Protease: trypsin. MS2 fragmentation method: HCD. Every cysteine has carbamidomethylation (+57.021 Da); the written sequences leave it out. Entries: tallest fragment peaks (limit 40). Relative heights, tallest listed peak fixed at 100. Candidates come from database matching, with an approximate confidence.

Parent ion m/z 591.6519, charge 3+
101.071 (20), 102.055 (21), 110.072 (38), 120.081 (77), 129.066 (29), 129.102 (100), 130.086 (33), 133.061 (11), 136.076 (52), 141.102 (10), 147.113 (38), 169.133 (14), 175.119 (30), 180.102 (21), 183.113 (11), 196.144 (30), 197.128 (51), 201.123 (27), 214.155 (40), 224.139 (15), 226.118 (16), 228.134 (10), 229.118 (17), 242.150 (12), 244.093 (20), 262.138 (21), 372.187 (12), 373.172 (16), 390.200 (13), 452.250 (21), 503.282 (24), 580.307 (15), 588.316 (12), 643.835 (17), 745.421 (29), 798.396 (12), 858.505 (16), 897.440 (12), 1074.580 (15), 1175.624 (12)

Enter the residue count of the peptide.
15 residues in total.

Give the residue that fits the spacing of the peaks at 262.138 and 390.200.
Observed 128.062, residue mass 128.059, matched to glutamine (Q).

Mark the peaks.
a1 101.071
imm E 102.055
y1-H2O 129.102
y1-NH3 130.086
y1 147.113
a2 214.155
b2-H2O 224.139
b2 242.150
y2 262.138
y3-H2O 372.187
y3-NH3 373.172
y3 390.200
b4-H2O 452.250
y4 503.282
b5-H2O 580.307
y10++ 588.316
y11-NH3++ 643.835
y6 745.421
y7 858.505
y9 1074.580
y10 1175.624

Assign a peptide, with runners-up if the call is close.
QILDQTSEINKLQDK
Reliability: 99%

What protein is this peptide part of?
Angiopoietin-2 (ANGPT2, O15123), residues 173 to 187.

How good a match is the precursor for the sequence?
Taking 591.6511 as the calculated m/z, the error equals +1.3 ppm.